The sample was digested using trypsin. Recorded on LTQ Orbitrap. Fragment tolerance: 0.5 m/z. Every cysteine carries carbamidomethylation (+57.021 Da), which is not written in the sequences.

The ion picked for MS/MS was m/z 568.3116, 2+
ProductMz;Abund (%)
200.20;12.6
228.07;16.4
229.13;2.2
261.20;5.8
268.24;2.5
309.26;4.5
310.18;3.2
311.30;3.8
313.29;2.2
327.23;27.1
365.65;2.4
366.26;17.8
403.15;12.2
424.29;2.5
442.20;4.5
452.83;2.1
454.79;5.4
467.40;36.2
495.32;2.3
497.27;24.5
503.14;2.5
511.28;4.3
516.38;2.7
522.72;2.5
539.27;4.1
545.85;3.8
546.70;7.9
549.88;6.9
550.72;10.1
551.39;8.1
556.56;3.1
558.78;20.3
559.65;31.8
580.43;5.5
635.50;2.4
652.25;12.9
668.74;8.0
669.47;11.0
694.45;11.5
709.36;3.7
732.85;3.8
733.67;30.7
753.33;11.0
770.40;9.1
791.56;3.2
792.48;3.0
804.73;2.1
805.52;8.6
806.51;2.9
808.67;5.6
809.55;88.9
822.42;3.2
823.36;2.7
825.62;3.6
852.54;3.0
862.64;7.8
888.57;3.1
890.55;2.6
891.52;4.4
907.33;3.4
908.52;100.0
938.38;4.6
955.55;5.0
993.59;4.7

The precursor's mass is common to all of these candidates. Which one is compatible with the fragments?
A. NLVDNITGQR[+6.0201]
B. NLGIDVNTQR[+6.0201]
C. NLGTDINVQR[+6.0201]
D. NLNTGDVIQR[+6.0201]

A, sequence NLVDNITGQR[+6.0201].

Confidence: 99%
Ion assignments: 200.20 a2, 228.07 b2, 327.23 b3, 366.26 y3, 424.29 b4-H2O, 442.20 b4, 454.79 y8++, 467.40 y4, 511.28 y9++, 539.27 b5-NH3, 559.65 p-H2O++, 580.43 y5, 669.47 b6, 694.45 y6, 753.33 b7-NH3, 770.40 b7, 809.55 y7, 890.55 y8-H2O, 891.52 y8-NH3, 908.52 y8, 955.55 b9